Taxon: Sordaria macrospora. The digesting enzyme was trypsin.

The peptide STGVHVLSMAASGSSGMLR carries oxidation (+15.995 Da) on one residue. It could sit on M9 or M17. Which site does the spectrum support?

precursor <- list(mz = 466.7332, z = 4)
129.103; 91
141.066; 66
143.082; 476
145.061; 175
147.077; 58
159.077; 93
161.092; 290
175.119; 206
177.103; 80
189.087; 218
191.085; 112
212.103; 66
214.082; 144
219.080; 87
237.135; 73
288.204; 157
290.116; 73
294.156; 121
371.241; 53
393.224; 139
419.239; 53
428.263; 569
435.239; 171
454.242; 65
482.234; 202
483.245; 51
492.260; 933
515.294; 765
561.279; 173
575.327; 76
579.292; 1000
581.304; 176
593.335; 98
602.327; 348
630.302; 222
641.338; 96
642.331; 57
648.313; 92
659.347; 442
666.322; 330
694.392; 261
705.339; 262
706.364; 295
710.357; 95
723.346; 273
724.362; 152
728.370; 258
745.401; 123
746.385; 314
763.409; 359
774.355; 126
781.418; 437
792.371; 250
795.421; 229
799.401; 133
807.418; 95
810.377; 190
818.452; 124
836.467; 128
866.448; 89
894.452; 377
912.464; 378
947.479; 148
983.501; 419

Result: site M17, STGVHVLSMAASGSSGM[Oxidation]LR. When tested against y4 at 492.260, b9 at 912.464 and b10 at 983.501, the placement at M17 holds and the placement at M9 does not.

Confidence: secure, 99%
Explained peaks: 175.119: y1, 288.204: y2, 435.239: y3, 492.260: y4, 579.292: y5, 666.322: y6, 723.346: y7, 810.377: y8, 189.087: b2, 482.234: b5, 581.304: b6, 694.392: b7, 781.418: b8, 912.464: b9, 983.501: b10, 371.241: y3-CH4SO, 428.263: y4-CH4SO, 515.294: y5-CH4SO, 561.279: y5-H2O, 602.327: y6-CH4SO, 648.313: y6-H2O, 659.347: y7-CH4SO, 705.339: y7-H2O, 792.371: y8-H2O, 763.409: b8-H2O, 894.452: b9-H2O, 483.245: b10-H2O^2+, 161.092: a2, 454.242: a5, 141.066: TG-H2O internal, 143.082: AA internal, 145.061: SG internal, 159.077: TG internal, 191.085: SM-CO internal, 219.080: SM internal, 237.135: VH internal, 290.116: SMA internal, 294.156: GVH internal, 393.224: GVHV internal